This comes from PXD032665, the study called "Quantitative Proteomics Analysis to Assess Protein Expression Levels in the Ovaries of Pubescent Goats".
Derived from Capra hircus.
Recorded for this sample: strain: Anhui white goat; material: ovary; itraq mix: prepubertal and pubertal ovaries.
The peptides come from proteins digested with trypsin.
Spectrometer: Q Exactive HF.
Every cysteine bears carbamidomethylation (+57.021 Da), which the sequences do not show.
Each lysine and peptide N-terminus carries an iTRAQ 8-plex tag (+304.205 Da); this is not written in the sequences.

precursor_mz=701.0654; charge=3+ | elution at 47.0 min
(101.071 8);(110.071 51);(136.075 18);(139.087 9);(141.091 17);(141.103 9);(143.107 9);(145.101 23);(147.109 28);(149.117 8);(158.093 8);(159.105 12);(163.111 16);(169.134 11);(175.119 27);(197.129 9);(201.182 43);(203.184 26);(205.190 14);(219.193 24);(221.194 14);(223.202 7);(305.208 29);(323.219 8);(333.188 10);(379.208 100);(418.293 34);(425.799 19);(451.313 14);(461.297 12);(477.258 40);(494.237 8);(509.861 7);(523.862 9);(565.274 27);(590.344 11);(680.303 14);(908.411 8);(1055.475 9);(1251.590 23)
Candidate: IKPVFIDDAN(+0.98)FGR, probability 99%
Modified residues: deamidation on N10
Error: -4.1 ppm
Cleavages seen: 9 of 12
Measured neutral mass: 2100.174 Da
Stretches of unproven order: P3-V4, I6-D7, F11-G12
Fragment annotation: 158.093 -> y1-NH3, 175.119 -> y1, 379.208 -> y3, 418.293 -> b1, 425.799 -> b2^2+, 494.237 -> y4, 523.862 -> b4^2+, 565.274 -> y5, 680.303 -> y6, 908.411 -> y8, 1055.475 -> y9, 1251.590 -> y11